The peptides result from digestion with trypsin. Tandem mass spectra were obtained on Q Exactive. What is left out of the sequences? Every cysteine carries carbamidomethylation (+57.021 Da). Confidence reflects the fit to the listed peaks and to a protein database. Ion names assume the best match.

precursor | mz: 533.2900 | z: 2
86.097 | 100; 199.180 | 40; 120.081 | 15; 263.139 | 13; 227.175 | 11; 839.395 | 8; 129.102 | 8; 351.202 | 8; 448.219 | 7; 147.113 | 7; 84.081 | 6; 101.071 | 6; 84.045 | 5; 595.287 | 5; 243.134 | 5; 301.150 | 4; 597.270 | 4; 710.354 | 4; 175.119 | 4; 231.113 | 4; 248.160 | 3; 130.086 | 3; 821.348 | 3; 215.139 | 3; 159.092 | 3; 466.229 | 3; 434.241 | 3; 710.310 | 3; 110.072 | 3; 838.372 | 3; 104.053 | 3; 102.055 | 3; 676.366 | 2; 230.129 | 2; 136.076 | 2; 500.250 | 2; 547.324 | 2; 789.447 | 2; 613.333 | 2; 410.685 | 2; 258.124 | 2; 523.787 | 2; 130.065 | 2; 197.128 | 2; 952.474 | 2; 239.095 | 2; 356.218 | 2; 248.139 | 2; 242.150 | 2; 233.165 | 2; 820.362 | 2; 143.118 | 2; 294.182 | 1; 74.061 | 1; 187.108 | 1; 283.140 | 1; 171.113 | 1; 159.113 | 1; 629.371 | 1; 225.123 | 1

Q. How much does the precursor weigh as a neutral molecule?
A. The value is 1064.565 Da, the product of (m/z − 1.00728) and 2.

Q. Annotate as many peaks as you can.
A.
- immonium L/I, 86.097
- a2, 199.180
- immonium F, 120.081
- b2, 227.175
- y7, 839.395
- y1-18, 129.102
- y3, 351.202
- y4-18, 448.219
- y1, 147.113
- immonium K-17, 84.081
- immonium E-18, 84.045
- internal IE, 243.134
- y5, 597.270
- y6, 710.354
- y1-17, 130.086
- internal IE-28, 215.139
- y4, 466.229
- immonium M, 104.053
- immonium E, 102.055
- y8, 952.474
- b3, 356.218
- y2, 294.182
- internal IE-18, 225.123

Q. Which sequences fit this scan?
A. IIELMDGFK (prob. 90%)

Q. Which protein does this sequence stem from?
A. Acetylserotonin O-methyltransferase-like (asmtl, A0A8C4EK97), residues 352 to 360.

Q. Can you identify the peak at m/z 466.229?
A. m/z 466.229 corresponds to y4, i.e. the last 4 residues (DGFK), charge 1+.

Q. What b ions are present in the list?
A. b2 and b3.